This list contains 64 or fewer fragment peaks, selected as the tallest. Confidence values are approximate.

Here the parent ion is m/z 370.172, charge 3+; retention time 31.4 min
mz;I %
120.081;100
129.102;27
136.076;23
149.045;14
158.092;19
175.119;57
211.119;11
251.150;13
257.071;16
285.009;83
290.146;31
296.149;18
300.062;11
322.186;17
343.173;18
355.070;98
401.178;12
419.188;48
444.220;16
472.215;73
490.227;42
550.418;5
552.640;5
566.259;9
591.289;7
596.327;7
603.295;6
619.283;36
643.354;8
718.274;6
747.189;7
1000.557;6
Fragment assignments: y1 175.119; y2 290.146; y3 419.188; y4 490.227; b3 343.173; b4 472.215; b5 619.283; y1-NH3 158.092; y3-H2O 401.178; b2-NH3 211.119; a4 444.220; a5 591.289; imm. F 120.081
Best hit: ARDEFAEDR
Posterior probability: 0.99
Close rivals: nothing close
Mods: none; Formula: C45H69N15O18; Calculated mass: 1107.4945 Da; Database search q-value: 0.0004; Species: Homo sapiens; Precursor neutral mass: 1107.494 Da

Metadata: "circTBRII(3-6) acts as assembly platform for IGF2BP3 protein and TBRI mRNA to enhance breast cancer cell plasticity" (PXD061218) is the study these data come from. The biological material was derived from Homo sapiens. Protease: trypsin. MS instrument: Orbitrap Exploris 480 | fragmentation: HCD.